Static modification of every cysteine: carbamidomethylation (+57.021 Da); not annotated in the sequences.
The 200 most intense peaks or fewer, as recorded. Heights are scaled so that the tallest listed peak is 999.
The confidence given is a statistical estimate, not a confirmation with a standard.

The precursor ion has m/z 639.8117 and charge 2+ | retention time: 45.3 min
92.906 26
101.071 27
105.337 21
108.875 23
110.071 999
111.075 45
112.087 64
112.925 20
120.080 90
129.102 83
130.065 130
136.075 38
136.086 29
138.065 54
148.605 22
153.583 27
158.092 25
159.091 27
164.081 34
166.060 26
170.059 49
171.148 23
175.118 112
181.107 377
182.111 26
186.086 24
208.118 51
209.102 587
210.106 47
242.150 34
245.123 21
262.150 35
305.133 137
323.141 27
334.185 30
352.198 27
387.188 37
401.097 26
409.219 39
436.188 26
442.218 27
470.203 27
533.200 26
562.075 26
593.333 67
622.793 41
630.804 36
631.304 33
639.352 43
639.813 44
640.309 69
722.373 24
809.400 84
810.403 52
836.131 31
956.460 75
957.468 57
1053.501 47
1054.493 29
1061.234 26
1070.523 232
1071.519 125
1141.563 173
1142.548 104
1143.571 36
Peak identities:
175.118 y1 +R
262.150 y2 +S
409.219 y3 +F
593.333 y5 +AI
722.373 y6 +E
809.400 y7 +S
956.460 y8 +F
1070.523 y9 +N
1141.563 y10 +A
209.102 b2 +HA
323.141 b3 +N
470.203 b4 +F
158.092 y1-NH3
245.123 y2-NH3
1053.501 y9-NH3
305.133 b3-H2O
181.107 a2
442.218 a4
630.804 parent-H2O²⁺
639.813 parent²⁺
186.086 internal AN
110.071 H immonium
112.087 R-NH3 immonium
120.080 F immonium
111.075 H immonium iso1
182.111 a2 iso1
210.106 b2 iso1
631.304 parent-H2O²⁺ iso1
810.403 y7 iso1
957.468 y8 iso1
1071.519 y9 iso1
Shortlist:
#1 HANFSEAIFSR (prob. 99%)
Mods: none
Elemental formula: C57H83N17O17
Monoisotopic mass: 1277.6153 Da
Precursor error: -5.0 ppm
Explained intensity: 74%
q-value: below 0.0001
Residues the ladder does not order: A7-I8

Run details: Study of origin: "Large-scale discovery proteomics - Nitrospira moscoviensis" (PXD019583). The sample was sourced from Nitrospira moscoviensis. Experimental condition: run type: fraction series; strain: M-1; genome: NZ_CP011801.1; material: cells; medium: NOB mineral salts medium with nitrite; setting: membrane bioreactor, steady state; extract: soluble protein fraction, high pH reversed-phase fractionated; fraction: high pH fraction 6. The digest was prepared with trypsin. The data come from Q Exactive.